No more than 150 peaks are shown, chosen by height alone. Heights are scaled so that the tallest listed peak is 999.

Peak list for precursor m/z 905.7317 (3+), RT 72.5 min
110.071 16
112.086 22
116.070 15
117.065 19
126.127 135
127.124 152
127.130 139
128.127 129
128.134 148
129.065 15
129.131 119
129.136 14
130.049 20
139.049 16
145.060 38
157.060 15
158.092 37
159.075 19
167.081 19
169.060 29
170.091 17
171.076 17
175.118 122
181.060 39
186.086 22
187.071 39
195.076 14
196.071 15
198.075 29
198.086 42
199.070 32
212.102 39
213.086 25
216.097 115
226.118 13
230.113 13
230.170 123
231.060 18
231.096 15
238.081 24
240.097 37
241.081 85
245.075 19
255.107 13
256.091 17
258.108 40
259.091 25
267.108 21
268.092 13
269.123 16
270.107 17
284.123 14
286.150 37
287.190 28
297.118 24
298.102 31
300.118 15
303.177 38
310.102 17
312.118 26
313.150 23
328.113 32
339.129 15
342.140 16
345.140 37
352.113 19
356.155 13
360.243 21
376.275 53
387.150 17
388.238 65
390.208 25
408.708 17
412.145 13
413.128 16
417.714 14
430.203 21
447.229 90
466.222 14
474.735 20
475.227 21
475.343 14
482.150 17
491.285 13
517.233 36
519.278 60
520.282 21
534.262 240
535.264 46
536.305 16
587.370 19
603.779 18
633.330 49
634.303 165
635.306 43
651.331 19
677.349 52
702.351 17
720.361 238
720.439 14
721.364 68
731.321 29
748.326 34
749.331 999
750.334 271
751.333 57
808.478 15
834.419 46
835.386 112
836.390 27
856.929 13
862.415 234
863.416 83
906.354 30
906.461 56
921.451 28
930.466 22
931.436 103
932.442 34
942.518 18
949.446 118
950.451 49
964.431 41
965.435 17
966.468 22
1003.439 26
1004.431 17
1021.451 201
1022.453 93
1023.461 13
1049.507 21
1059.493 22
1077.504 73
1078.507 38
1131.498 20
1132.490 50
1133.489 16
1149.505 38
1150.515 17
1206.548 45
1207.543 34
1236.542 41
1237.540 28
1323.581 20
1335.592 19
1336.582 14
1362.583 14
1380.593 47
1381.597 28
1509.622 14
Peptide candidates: {"(+229.16)-GTMDDISQEEGSSQGEDSVSGSQR": "firm"}
PTMs: a TMT 6/10/11-plex tag on the N-terminus
Chemical formula: C102[13C]4H172N31[15N]O49S
Precursor error: -1.6 ppm
Share of listed intensity explained: 83%
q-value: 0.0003
Protein: Structural maintenance of chromosomes protein 1A (SMC1A, Q14683)
Taxon: Homo sapiens
Precursor neutral mass: 2714.173 Da
Stretches of unproven order: none
Ions assigned: 112.086 is immonium R-NH3, 117.065 is internal-GS-CO, 126.127 is tag reporter, 127.124 is tag reporter, 127.130 is tag reporter, 128.127 is tag reporter, 128.134 is tag reporter, 129.131 is tag reporter, 129.136 is tag reporter, 145.060 is internal-GS, 158.092 is y1-NH3, 159.075 is internal-EG-CO, 169.060 is internal-EG-H2O, 175.118 is y1, 186.086 is internal-QG, 187.071 is internal-EG, 198.086 is internal-SQ-H2O, 216.097 is internal-SQ, 230.113 is internal-QE-CO, 230.170 is intact tag, 231.060 is internal-DD, 231.096 is internal-EE-CO, 240.097 is internal-QE-H2O, 241.081 is internal-EE-H2O, 245.075 is internal-ED, 258.108 is internal-QE, 259.091 is internal-EE, 286.150 is y2-NH3, 287.190 is b1, 303.177 is y2, 345.140 is internal-SQE, 360.243 is a2, 387.150 is internal-QEE, 388.238 is b2, 390.208 is y3, 430.203 is y4-NH3, 447.229 is y4, 491.285 is a3, 517.233 is y5-NH3, 519.278 is b3, 520.282 is b3 isotope, 534.262 is y5, 535.264 is y5 isotope, 633.330 is y6, 634.303 is b4, 635.306 is b4 isotope, 702.351 is y7-H2O, 720.361 is y7, 721.364 is y7 isotope, 731.321 is b5-H2O, 749.331 is b5, 750.334 is b5 isotope, 751.333 is b5 2nd isotope, 834.419 is a6, 835.386 is y8, 836.390 is y8 isotope, 862.415 is b6, 863.416 is b6 isotope, 921.451 is a7, 931.436 is b7-H2O, 932.442 is b7-H2O isotope, 949.446 is b7, 950.451 is b7 isotope, 964.431 is y9, 965.435 is y9 isotope, 1003.439 is y10-H2O, 1021.451 is y10, 1022.453 is y10 isotope, 1023.461 is y10 2nd isotope, 1049.507 is a8, 1059.493 is b8-H2O, 1077.504 is b8, 1078.507 is b8 isotope, 1131.498 is y11-H2O, 1132.490 is y11-NH3, 1133.489 is y11-NH3 isotope, 1149.505 is y11, 1150.515 is y11 isotope, 1206.548 is b9, 1207.543 is b9 isotope, 1236.542 is y12, 1237.540 is y12 isotope, 1323.581 is y13, 1335.592 is b10, 1362.583 is y14-H2O, 1380.593 is y14, 1381.597 is y14 isotope

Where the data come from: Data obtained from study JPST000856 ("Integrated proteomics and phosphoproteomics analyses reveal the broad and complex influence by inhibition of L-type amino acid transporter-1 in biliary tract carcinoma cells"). Taxon: Homo sapiens. The sample: strain: HuCCT1; material: biliary tract cancer cells; extract: whole proteome. The digestion used trypsin. The experiment used Q Exactive as its mass spectrometer.